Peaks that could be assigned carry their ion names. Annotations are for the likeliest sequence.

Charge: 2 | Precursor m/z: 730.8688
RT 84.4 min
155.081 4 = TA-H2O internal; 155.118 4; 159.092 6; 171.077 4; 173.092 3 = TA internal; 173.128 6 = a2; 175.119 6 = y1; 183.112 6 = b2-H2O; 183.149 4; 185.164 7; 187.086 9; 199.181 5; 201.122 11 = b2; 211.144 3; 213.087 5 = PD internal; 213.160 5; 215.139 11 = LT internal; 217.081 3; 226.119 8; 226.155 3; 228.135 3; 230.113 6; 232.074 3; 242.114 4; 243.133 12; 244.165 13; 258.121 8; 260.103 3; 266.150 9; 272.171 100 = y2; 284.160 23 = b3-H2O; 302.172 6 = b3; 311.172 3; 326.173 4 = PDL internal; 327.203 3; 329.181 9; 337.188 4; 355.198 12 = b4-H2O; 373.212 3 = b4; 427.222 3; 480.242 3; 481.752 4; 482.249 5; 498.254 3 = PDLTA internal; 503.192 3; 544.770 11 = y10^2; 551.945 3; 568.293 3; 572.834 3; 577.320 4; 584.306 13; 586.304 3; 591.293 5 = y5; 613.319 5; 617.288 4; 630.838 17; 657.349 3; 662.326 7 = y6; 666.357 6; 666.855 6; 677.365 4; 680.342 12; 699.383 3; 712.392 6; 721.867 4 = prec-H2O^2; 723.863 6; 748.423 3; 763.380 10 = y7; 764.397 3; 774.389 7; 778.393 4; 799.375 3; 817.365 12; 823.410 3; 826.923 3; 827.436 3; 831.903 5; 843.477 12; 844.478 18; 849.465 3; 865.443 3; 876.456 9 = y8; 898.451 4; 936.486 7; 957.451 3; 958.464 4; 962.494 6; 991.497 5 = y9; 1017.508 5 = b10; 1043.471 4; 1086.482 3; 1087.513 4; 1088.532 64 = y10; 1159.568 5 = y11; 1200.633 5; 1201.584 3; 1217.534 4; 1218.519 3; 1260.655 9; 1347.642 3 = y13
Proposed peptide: LSTAPDLTAFGDPR
Confidence: confident, 99%
Modifications: none
Calculated monoisotopic mass: 1459.7307 Da
Error: -5.2 ppm
Bond coverage: 12 of 13
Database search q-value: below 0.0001
Observed mass: 1459.723 Da
Order taken from the database: G11-D12

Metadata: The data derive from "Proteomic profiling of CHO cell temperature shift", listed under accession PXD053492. The sample analysed here came from Cricetulus griseus. Recorded for this sample: strain: CHO-K1 (monoclonal antibody producing); material: cells; medium: SFM-II; treatment: 37 °C (no shift). The protease here was trypsin. Acquired on Orbitrap Eclipse with HCD.